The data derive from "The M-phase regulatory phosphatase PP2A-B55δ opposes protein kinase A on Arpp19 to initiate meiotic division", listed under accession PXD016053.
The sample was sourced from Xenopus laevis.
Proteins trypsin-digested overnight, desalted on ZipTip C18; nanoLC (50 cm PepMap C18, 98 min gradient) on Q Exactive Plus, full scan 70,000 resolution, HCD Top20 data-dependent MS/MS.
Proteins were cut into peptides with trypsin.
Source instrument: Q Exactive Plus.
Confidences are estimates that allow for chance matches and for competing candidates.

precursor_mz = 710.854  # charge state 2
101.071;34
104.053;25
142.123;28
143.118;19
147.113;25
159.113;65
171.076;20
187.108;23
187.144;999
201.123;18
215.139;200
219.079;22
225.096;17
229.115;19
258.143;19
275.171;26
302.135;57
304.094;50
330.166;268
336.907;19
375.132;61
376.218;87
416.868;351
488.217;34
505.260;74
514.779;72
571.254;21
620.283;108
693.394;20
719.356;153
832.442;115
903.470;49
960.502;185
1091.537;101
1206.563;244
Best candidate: TIDMGALVDETQK
Assignment confidence: confident, 99%
Modified residues: none
Calculated mass: 1419.6915 Da
Bond coverage: 11 of 12
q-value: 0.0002
Residues the ladder does not order: T1-I2
Peak labels:
101.071;34 immonium Q
104.053;25 immonium M
142.123;28 ?
143.118;19 ?
147.113;25 y1+
159.113;65 ?
171.076;20 ?
187.108;23 ?
187.144;999 a2+
201.123;18 ?
215.139;200 b2+
219.079;22 ?
225.096;17 ?
229.115;19 ?
258.143;19 y2-NH3+
275.171;26 y2+
302.135;57 ?
304.094;50 DMG internal
330.166;268 b3+
336.907;19 ?
375.132;61 DMGA internal
376.218;87 y3+
416.868;351 ?
488.217;34 ?
505.260;74 y4+
514.779;72 ?
571.254;21 b6-H2O+
620.283;108 y5+
693.394;20 ?
719.356;153 y6+
832.442;115 y7+
903.470;49 y8+
960.502;185 y9+
1091.537;101 y10+
1206.563;244 y11+